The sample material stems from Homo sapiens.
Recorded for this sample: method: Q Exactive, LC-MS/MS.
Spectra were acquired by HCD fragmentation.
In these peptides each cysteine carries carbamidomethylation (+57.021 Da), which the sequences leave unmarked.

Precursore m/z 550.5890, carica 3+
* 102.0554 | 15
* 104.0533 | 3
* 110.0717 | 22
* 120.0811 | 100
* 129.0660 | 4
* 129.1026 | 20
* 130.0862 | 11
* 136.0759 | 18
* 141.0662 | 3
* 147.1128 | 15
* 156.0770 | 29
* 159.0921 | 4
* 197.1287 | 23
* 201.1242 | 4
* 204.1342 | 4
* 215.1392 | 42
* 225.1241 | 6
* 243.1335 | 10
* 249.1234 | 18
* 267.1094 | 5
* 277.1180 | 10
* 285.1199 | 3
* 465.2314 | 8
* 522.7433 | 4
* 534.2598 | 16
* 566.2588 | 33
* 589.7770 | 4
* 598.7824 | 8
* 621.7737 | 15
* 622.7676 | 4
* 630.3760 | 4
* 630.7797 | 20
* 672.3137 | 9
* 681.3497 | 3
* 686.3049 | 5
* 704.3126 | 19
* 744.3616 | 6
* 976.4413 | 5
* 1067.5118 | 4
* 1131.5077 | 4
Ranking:
1. ELFESDLDRIM(ox)EH - 99%
Modified residues: oxidation on M11
Chemical formula: C70H108N18O26S
Bond coverage: 7 of 12
Stretches of unproven order: E1-L2, L7-M11
Fragment annotation:
- 102.0554: a1
- 104.0533: immonium M
- 110.0717: immonium H
- 120.0811: immonium F
- 156.0770: y1
- 215.1392: a2
- 225.1241: b2-H2O
- 243.1335: b2
- 249.1234: FE-CO internal
- 267.1094: y2-H2O
- 277.1180: FE internal
- 285.1199: y2
- 465.2314: y7 2+
- 522.7433: y8 2+
- 534.2598: y9-CH4SO 2+
- 566.2588: y9 2+
- 598.7824: y10-CH4SO 2+
- 621.7737: y10-H2O 2+
- 630.7797: y10 2+
- 672.3137: y11-CH4SO 2+
- 704.3126: y11 2+
- 1067.5118: y9-CH4SO
- 1131.5077: y9